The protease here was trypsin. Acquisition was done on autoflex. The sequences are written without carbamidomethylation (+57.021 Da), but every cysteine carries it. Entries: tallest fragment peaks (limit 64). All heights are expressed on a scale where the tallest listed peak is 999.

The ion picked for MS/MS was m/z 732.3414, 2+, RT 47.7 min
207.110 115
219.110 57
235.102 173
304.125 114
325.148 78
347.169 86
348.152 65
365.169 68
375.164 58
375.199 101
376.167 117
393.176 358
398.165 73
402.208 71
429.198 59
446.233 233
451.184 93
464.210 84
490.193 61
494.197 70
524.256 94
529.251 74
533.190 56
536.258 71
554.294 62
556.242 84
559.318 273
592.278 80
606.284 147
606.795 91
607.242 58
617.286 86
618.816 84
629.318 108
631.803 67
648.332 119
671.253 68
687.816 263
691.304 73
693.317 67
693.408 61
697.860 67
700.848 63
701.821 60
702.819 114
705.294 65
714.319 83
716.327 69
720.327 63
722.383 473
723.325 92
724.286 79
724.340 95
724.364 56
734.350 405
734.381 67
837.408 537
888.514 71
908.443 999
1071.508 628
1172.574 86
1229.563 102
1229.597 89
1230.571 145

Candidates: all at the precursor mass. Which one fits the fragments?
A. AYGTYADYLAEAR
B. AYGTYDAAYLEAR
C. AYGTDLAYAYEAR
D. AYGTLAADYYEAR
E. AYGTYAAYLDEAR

AYGTYADYLAEAR, option A. Count the b and y ions that match: 11 for A, 9 for B, 6 for C, 7 for D and 9 for E.

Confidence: 0.99
Peaks accounted for:
| m/z | ion |
|---|---|
| 207.110 | a2 |
| 375.164 | b4-H2O |
| 375.199 | y3 |
| 393.176 | b4 |
| 446.233 | y4 |
| 451.184 | internal-TYAD |
| 536.258 | y9 2+ |
| 556.242 | b5 |
| 559.318 | y5 |
| 606.284 | y11-H2O 2+ |
| 687.816 | y12-H2O 2+ |
| 722.383 | y6 |
| 724.286 | b7-H2O |
| 837.408 | y7 |
| 908.443 | y8 |
| 1071.508 | y9 |
| 1229.563 | y11 |
| 1230.571 | y11 13C |